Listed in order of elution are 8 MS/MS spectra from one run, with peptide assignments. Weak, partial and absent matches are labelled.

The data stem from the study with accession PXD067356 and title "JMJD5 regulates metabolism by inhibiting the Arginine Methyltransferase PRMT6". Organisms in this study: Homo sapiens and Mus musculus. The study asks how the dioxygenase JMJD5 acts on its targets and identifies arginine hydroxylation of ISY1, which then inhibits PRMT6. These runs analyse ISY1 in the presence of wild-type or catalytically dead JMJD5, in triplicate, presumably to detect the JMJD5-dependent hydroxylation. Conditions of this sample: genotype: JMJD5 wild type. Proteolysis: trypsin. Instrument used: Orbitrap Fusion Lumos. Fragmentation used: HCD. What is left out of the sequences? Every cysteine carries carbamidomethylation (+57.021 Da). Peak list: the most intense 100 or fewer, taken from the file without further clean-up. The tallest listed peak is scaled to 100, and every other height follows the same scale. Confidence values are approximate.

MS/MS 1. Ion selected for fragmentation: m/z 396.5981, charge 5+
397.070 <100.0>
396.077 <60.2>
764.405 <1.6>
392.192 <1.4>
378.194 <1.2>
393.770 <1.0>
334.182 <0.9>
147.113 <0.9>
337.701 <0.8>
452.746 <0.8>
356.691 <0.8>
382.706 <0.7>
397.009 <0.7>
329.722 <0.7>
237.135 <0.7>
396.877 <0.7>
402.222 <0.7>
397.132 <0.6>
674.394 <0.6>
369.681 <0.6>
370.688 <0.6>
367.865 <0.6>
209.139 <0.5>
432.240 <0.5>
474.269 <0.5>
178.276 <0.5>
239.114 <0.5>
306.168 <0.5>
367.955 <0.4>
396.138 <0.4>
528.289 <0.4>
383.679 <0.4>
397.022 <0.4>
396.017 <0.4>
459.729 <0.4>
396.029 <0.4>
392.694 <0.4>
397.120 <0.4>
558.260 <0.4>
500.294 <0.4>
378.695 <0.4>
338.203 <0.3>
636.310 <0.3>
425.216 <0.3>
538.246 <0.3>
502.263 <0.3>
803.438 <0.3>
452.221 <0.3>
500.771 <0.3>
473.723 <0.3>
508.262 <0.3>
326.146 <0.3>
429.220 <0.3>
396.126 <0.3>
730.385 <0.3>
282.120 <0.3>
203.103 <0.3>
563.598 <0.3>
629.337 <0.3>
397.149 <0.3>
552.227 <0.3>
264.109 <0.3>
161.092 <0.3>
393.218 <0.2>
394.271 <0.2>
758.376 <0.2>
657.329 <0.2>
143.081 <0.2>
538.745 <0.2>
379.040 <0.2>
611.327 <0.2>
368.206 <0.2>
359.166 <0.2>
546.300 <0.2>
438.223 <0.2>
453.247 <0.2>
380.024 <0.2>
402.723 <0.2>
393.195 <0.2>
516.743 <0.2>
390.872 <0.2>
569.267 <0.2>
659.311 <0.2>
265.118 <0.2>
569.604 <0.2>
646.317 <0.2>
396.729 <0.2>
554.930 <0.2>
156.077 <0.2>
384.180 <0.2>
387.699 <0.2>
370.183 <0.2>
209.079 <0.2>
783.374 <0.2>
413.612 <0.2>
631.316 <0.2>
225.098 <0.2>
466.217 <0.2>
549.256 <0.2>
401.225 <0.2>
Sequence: (+43.01)-THHRAHYETEGSRGAVK (confidence 75%)
Assigned peaks:
147.113 y(1)
674.394 y(7)
337.701 y(7)^2
803.438 y(8)
402.222 y(8)^2
452.746 y(9)^2
282.120 b(2)
646.317 b(5)
783.374 b(6)
392.192 b(6)^2
473.723 b(7)^2
538.246 b(8)^2
359.166 b(8)^3
393.218 y(8)-H2O^2
508.262 y(10)-H2O^2
264.109 b(2)-H2O
383.679 b(6)-NH3^2
502.263 internal-HHRA
338.203 y(7)^2 iso1
384.180 b(6)-NH3^2 iso1
392.694 b(6)^2 iso1
393.195 b(6)^2 iso2
402.723 y(8)^2 iso1
453.247 y(9)^2 iso1
538.745 b(8)^2 iso1

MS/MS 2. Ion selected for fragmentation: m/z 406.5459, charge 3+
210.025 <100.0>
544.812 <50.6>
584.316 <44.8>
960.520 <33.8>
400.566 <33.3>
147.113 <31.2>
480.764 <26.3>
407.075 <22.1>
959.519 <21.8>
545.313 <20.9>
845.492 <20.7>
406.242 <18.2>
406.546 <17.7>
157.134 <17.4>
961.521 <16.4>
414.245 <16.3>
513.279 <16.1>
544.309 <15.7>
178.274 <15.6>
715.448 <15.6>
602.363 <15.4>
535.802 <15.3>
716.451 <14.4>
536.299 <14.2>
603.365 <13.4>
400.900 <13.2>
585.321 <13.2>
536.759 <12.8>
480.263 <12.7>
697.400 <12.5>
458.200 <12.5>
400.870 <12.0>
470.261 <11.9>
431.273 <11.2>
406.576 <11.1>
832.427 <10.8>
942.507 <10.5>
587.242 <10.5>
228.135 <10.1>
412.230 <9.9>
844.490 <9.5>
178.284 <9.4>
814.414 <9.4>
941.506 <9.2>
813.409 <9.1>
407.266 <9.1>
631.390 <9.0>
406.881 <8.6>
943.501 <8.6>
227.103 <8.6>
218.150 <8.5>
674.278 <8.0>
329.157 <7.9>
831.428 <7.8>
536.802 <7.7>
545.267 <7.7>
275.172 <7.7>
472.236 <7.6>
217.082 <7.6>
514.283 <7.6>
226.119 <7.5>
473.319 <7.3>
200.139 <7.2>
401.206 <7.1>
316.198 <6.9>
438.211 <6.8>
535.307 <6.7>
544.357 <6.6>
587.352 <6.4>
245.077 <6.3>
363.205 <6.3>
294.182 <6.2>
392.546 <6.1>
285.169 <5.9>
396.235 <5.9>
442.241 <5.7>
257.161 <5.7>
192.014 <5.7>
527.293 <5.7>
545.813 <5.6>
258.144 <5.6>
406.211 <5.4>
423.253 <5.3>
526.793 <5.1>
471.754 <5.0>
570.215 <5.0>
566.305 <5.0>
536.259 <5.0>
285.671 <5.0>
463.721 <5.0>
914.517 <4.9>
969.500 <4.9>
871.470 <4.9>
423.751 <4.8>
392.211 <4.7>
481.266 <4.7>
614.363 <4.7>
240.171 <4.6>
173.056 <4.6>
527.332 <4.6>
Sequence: (+43.01)-EREESLRQK (confidence 80%)
Assigned peaks:
147.113 y(1)
275.172 y(2)
431.273 y(3)
544.357 y(4)
631.390 y(5)
316.198 y(5)^2
173.056 b(1)
329.157 b(2)
458.200 b(3)
587.242 b(4)
674.278 b(5)
472.236 b(7)^2
536.259 b(8)^2
257.161 y(2)-H2O
258.144 y(2)-NH3
414.245 y(3)-NH3
527.332 y(4)-NH3
614.363 y(5)-NH3
871.470 y(7)-H2O
570.215 b(4)-NH3
463.721 b(7)-NH3^2
400.870 precursor-NH3^3
406.546 precursor^3
401.206 precursor-NH3^3 iso1
406.881 precursor^3 iso1

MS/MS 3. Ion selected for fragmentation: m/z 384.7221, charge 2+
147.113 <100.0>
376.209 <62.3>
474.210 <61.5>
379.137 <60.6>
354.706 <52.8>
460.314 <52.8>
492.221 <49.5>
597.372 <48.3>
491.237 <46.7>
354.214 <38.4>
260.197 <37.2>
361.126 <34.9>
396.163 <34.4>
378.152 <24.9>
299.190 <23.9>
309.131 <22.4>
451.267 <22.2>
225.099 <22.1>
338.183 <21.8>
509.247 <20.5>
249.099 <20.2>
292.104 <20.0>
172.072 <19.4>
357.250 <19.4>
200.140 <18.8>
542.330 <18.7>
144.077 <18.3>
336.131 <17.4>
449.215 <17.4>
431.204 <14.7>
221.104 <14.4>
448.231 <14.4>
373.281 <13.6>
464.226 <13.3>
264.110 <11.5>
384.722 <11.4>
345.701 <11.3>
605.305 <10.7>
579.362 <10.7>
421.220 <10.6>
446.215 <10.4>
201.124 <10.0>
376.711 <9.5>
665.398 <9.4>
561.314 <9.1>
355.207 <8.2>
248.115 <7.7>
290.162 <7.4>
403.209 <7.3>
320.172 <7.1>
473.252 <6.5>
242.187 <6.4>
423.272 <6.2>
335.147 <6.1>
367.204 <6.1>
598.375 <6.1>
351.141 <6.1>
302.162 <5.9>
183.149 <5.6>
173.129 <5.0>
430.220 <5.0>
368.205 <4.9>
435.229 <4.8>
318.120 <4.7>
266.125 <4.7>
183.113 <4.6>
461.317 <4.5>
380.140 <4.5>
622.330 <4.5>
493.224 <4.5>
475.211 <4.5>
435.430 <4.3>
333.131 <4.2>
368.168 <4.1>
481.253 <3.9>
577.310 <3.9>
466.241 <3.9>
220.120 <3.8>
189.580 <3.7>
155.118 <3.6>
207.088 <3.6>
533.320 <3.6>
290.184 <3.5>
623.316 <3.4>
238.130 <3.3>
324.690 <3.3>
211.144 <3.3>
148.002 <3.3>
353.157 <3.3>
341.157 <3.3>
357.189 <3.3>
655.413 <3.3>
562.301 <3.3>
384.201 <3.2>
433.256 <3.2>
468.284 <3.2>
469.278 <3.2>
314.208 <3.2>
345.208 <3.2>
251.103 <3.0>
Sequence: (+43.01)-AGHSLIK (confidence 90%)
Mods: carbamylation on the N-terminus | Theoretical neutral mass: 767.4290 Da
Assigned peaks:
147.113 y(1)
260.197 y(2)
373.281 y(3)
460.314 y(4)
597.372 y(5)
299.190 y(5)^2
172.072 b(2)
309.131 b(3)
396.163 b(4)
509.247 b(5)
622.330 b(6)
242.187 y(2)-H2O
579.362 y(5)-H2O
290.184 y(5)-H2O^2
378.152 b(4)-H2O
189.580 b(4)-H2O^2
491.237 b(5)-H2O
144.077 a(2)
368.168 a(4)
481.253 a(5)
376.209 precursor-NH3^2
384.722 precursor^2
314.208 internal-SLI
320.172 internal-HSL-H2O
338.183 internal-HSL
451.267 internal-HSLI
376.711 precursor-NH3^2 iso1
461.317 y(4) iso1
598.375 y(5) iso1

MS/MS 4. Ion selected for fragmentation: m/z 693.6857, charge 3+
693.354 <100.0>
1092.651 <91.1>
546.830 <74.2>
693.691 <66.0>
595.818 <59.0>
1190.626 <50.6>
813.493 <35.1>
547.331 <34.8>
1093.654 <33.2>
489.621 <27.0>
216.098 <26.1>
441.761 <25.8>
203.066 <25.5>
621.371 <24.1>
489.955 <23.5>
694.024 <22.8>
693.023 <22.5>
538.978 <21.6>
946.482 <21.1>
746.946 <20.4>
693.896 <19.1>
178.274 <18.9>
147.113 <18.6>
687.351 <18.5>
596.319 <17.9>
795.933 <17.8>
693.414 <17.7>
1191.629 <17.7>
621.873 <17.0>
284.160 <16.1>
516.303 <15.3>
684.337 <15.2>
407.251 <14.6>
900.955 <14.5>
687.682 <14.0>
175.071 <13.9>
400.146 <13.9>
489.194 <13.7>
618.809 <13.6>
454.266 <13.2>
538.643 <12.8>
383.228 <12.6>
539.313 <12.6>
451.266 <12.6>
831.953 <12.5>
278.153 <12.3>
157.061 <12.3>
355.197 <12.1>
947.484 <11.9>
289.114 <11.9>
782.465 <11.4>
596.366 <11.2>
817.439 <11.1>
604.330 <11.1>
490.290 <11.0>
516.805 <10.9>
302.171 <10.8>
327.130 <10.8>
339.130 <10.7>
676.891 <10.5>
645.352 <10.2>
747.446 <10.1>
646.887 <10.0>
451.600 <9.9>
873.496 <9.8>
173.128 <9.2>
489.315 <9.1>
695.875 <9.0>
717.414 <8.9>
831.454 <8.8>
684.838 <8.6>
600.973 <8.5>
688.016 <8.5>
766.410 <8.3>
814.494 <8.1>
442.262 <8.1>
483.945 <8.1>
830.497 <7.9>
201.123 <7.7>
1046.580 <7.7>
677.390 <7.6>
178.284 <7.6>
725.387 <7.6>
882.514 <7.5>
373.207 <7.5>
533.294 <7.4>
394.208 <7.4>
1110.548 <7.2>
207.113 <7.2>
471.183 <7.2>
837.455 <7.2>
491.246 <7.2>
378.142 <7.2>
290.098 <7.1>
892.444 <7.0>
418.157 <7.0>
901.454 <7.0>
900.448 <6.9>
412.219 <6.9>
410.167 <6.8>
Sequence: SDSQASLTVPLS(+79.97)PQVVRSK (confidence 99%)
Mods: phosphorylation on S12 | Theoretical neutral mass: 2078.0409 Da
Assigned peaks:
147.113 y(1)
489.315 y(4)
813.493 y(7)
407.251 y(7)^2
1190.626 y(10)
595.818 y(10)^2
645.352 y(11)^2
695.875 y(12)^2
795.933 y(14)^2
831.454 y(15)^2
203.066 b(2)
290.098 b(3)
418.157 b(4)
489.194 b(5)
882.514 y(8)-H3PO4
441.761 y(8)-H3PO4^2
1092.651 y(10)-H3PO4
546.830 y(10)-H3PO4^2
596.366 y(11)-H3PO4^2
646.887 y(12)-H3PO4^2
746.946 y(14)-H3PO4^2
782.465 y(15)-H3PO4^2
400.146 b(4)-H2O
471.183 b(5)-H2O
175.071 a(2)
693.691 precursor^3
173.128 internal-SL-CO
201.123 internal-SL
216.098 internal-SQ
284.160 internal-SLT-H2O
302.171 internal-SLT
373.207 internal-ASLT
378.142 internal-PLS(+79.97)
442.262 y(8)-H3PO4^2 iso1
547.331 y(10)-H3PO4^2 iso1
596.319 y(10)^2 iso1
694.024 precursor^3 iso1
747.446 y(14)-H3PO4^2 iso1
814.494 y(7) iso1
831.953 y(15)^2 iso1
1093.654 y(10)-H3PO4 iso1
1191.629 y(10) iso1

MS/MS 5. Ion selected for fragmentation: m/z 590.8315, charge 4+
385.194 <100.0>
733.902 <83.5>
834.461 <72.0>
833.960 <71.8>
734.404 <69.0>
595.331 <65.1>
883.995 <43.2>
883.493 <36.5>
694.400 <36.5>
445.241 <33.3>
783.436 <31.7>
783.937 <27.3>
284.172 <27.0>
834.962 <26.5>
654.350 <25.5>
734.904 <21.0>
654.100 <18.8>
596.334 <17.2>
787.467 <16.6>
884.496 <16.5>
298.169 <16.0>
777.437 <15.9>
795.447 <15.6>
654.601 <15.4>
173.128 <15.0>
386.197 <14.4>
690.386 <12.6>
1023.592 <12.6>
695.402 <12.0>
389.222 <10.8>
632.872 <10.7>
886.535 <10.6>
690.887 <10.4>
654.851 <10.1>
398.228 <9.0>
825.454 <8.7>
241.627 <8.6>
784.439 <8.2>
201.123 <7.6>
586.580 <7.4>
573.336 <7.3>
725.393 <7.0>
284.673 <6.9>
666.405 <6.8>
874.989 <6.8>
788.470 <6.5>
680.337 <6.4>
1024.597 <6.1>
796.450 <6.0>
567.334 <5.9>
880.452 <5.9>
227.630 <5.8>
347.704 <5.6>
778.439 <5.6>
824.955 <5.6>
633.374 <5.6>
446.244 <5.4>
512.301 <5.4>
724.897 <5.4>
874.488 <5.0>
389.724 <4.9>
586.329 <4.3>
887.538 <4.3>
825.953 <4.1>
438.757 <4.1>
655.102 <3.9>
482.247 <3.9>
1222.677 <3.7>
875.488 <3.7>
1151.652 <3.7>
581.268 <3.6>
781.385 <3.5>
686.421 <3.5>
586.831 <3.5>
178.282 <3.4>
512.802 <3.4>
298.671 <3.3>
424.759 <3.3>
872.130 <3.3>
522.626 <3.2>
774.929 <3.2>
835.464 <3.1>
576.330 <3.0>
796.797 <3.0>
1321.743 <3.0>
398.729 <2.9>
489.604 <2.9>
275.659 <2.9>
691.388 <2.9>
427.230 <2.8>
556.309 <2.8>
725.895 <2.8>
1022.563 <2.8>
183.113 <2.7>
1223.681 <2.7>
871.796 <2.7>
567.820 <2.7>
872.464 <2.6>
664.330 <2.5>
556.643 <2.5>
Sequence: (+43.01)-ARNPLVTVSDLQHVTLKPNSK (confidence 85%)
Mods: carbamylation on the N-terminus | Theoretical neutral mass: 2359.2972 Da
Assigned peaks:
445.241 y(4)
573.336 y(5)
686.421 y(6)
787.467 y(7)
886.535 y(8)
1023.592 y(9)
512.301 y(9)^2
1151.652 y(10)
576.330 y(10)^2
632.872 y(11)^2
690.386 y(12)^2
733.902 y(13)^2
489.604 y(13)^3
783.436 y(14)^2
522.626 y(14)^3
833.960 y(15)^2
556.309 y(15)^3
883.493 y(16)^2
385.194 b(3)
482.247 b(4)
241.627 b(4)^2
595.331 b(5)
298.169 b(5)^2
694.400 b(6)
347.704 b(6)^2
795.447 b(7)
398.228 b(7)^2
427.230 y(4)-H2O
567.820 y(10)-NH3^2
724.897 y(13)-H2O^2
725.393 y(13)-NH3^2
774.929 y(14)-NH3^2
824.955 y(15)-H2O^2
825.454 y(15)-NH3^2
874.488 y(16)-H2O^2
874.989 y(16)-NH3^2
777.437 b(7)-H2O
389.222 b(7)-H2O^2
438.757 b(8)-H2O^2
567.334 a(5)
666.405 a(6)
586.329 precursor-H2O^4
586.580 precursor-NH3^4
173.128 internal-VT-CO
183.113 internal-VT-H2O
201.123 internal-VT
298.671 b(5)^2 iso1
386.197 b(3) iso1
389.724 b(7)-H2O^2 iso1
398.729 b(7)^2 iso1
446.244 y(4) iso1
512.802 y(9)^2 iso1
556.643 y(15)^3 iso1
586.831 precursor-NH3^4 iso1
596.334 b(5) iso1
633.374 y(11)^2 iso1
690.887 y(12)^2 iso1
691.388 y(12)^2 iso2
695.402 b(6) iso1
725.895 y(13)-NH3^2 iso1
734.404 y(13)^2 iso1
734.904 y(13)^2 iso2
778.439 b(7)-H2O iso1
783.937 y(14)^2 iso1
784.439 y(14)^2 iso2
788.470 y(7) iso1
796.450 b(7) iso1
825.953 y(15)-NH3^2 iso1
834.461 y(15)^2 iso1
834.962 y(15)^2 iso2
835.464 y(15)^2 iso3
875.488 y(16)-NH3^2 iso1
883.995 y(16)^2 iso1
884.496 y(16)^2 iso2
887.538 y(8) iso1
1024.597 y(9) iso1

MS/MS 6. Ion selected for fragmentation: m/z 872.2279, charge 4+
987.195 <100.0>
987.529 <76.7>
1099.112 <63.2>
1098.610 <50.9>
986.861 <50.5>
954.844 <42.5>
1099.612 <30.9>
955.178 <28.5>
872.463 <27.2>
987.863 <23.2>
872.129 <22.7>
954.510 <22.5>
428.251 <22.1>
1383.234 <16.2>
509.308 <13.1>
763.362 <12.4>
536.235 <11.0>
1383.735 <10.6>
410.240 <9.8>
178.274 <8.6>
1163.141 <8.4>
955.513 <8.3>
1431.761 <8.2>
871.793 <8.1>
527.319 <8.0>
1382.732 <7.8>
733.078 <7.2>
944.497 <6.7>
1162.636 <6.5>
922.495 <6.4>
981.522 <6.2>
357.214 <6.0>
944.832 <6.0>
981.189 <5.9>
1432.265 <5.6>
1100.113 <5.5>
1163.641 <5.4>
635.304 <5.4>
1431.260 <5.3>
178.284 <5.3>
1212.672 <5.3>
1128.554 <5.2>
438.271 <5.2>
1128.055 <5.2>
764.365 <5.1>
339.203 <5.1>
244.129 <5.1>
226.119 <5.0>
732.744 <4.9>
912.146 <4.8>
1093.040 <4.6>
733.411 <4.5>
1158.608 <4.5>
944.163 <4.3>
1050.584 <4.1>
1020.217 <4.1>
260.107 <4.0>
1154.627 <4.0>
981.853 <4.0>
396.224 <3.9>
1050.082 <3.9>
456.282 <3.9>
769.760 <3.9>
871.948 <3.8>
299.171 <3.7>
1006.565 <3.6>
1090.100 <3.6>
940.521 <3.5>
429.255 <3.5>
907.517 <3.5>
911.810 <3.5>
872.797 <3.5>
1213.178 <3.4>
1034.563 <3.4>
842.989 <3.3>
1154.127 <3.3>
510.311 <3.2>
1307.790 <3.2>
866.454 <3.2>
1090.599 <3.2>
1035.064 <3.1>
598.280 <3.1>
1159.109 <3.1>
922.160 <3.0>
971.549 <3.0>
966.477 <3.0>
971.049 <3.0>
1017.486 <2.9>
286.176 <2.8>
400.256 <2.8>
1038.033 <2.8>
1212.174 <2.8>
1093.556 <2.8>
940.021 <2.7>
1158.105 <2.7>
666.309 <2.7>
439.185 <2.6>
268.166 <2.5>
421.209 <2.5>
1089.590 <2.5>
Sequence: AATLAVPPPEDVQPSAQQLELLELEMRARAIK at M+1 (confidence 99%)
Mods: none | Theoretical neutral mass: 3483.8759 Da
Assigned peaks:
842.989 y(14)^2
971.049 y(16)^2
1006.565 y(17)^2
1050.082 y(18)^2
1098.610 y(19)^2
732.744 y(19)^3
1162.636 y(20)^2
1212.174 y(21)^2
1382.732 y(24)^2
922.160 y(24)^3
1431.260 y(25)^2
954.510 y(25)^3
986.861 y(26)^3
244.129 b(3)
357.214 b(4)
428.251 b(5)
527.319 b(6)
1154.127 y(20)-NH3^2
226.119 b(3)-H2O
339.203 b(4)-H2O
410.240 b(5)-H2O
509.308 b(6)-H2O
400.256 a(5)
268.166 internal-AVP
286.176 internal-ATL
421.209 internal-PPPE
439.185 internal-PPED
536.235 internal-PPPED
635.304 internal-PPPEDV
666.309 internal-PPEDVQ
429.255 b(5) iso1
510.311 b(6)-H2O iso1
733.078 y(19)^3 iso1
733.411 y(19)^3 iso2
922.495 y(24)^3 iso1
954.844 y(25)^3 iso1
955.178 y(25)^3 iso2
955.513 y(25)^3 iso3
971.549 y(16)^2 iso1
987.195 y(26)^3 iso1
987.529 y(26)^3 iso2
987.863 y(26)^3 iso3
1050.584 y(18)^2 iso1
1099.112 y(19)^2 iso1
1099.612 y(19)^2 iso2
1100.113 y(19)^2 iso3
1154.627 y(20)-NH3^2 iso1
1163.141 y(20)^2 iso1
1163.641 y(20)^2 iso2
1212.672 y(21)^2 iso1
1213.178 y(21)^2 iso2
1383.234 y(24)^2 iso1
1383.735 y(24)^2 iso2
1431.761 y(25)^2 iso1
1432.265 y(25)^2 iso2

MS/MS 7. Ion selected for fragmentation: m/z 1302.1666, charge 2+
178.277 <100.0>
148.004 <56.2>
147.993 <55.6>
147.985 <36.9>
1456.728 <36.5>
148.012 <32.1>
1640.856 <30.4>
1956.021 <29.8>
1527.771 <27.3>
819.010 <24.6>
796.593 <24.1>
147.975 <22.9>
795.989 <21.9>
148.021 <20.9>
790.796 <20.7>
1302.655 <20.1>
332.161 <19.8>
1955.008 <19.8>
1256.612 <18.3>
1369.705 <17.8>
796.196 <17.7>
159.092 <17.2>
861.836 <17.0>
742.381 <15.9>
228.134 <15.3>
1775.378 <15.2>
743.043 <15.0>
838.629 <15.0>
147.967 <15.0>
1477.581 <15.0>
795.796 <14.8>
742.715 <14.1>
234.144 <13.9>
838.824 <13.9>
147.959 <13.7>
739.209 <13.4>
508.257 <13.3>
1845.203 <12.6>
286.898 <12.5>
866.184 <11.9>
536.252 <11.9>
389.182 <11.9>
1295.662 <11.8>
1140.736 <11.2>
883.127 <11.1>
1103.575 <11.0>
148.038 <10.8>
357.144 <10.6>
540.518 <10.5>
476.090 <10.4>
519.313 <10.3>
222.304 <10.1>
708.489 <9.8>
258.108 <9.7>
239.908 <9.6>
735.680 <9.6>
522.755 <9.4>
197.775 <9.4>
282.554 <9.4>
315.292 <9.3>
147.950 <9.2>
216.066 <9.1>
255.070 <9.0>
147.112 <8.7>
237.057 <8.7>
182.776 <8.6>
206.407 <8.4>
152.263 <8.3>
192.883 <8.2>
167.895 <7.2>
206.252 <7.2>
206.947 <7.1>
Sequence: YSVWIGGSILASLSTFQ(+0.98)QMWISK (confidence 45%) / YSVWIGGSILASLSTFQQ(+0.98)MWISK (confidence 40%)
Same sequence; the site is what is uncertain.
Assigned peaks, taking the likeliest candidate:
147.112 y(1)
234.144 y(2)
1256.612 y(10)
1369.705 y(11)
1456.728 y(12)
1527.771 y(13)
1640.856 y(14)
1955.008 y(18)
536.252 b(4)
332.161 b(3)-H2O
508.257 a(4)
159.092 W immonium
1956.021 y(18) iso1

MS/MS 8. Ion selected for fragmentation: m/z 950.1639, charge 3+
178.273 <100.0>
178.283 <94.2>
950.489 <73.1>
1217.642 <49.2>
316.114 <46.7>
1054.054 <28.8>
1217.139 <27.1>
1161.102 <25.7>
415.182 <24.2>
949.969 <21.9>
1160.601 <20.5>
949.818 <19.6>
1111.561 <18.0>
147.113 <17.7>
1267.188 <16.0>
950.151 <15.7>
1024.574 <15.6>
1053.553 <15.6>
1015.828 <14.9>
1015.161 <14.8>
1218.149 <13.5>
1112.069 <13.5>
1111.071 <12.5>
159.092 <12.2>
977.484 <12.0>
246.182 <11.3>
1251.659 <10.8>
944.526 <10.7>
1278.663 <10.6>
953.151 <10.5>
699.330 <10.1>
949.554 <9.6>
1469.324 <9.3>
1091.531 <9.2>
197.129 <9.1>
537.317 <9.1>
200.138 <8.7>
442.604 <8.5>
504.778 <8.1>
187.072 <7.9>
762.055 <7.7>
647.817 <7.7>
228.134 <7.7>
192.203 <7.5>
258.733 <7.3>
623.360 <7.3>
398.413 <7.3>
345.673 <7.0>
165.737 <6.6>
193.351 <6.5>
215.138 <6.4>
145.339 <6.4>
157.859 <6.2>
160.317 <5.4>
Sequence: DAEVIVDWRPLDDALDSSSILYARK at M+1 (confidence 90%)
Mods: none | Theoretical neutral mass: 2846.4450 Da
Assigned peaks:
147.113 y(1)
537.317 y(4)
1024.574 y(9)
1053.553 y(18)^2
1111.071 y(19)^2
1160.601 y(20)^2
1217.139 y(21)^2
187.072 b(2)
316.114 b(3)
415.182 b(4)
949.818 precursor^3
159.092 W immonium
950.151 precursor^3 iso1
1054.054 y(18)^2 iso1
1161.102 y(20)^2 iso1
1217.642 y(21)^2 iso1
1218.149 y(21)^2 iso2